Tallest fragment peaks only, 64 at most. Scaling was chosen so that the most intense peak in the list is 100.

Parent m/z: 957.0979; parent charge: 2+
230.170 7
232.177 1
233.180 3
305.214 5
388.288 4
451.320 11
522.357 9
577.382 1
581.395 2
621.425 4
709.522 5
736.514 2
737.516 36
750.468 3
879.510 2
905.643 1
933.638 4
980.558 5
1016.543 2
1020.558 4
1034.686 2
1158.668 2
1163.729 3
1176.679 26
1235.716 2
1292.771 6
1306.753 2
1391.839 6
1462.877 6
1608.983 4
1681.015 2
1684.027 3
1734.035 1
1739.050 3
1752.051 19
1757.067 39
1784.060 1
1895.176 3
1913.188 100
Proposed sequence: [TMTpro]-K[TMTpro]PVTEEVAK[TMTpro] - 0.99
PTMs: a TMTpro tag on the N-terminus, a TMTpro tag on K1 and a TMTpro tag on K9
Calculated monoisotopic mass: 1912.1815 Da
Bonds covered: 7 of 8
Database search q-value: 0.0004
From protein: Titin (TTN, A0A9F5I8Y1)
Neutral mass: 1912.181 Da
What each peak is:
230.170 7 ?
232.177 1 ?
233.180 3 ?
305.214 5 cleaved tag
388.288 4 ?
451.320 11 y1+
522.357 9 y2+
577.382 1 ?
581.395 2 ?
621.425 4 y3+
709.522 5 a1+
736.514 2 ?
737.516 36 b1+
750.468 3 y4+
879.510 2 y5+
905.643 1 a3+
933.638 4 b3+
980.558 5 y6+
1016.543 2 ?
1020.558 4 ?
1034.686 2 b4+
1158.668 2 y8-H2O+
1163.729 3 b5+
1176.679 26 y8+
1235.716 2 ?
1292.771 6 b6+
1306.753 2 ?
1391.839 6 b7+
1462.877 6 b8+
1608.983 4 ?
1681.015 2 ?
1684.027 3 ?
1734.035 1 ?
1739.050 3 ?
1752.051 19 ?
1757.067 39 ?
1784.060 1 ?
1895.176 3 ?
1913.188 100 prec+

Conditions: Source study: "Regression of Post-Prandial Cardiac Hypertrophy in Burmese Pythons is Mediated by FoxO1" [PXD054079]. Source organism: Python bivittatus. The proteins were cleaved with trypsin. The peptides were measured on Q Exactive HF-X. Peaks come from MaxQuant's processed lists, in which most multiply charged fragments are given as 1+.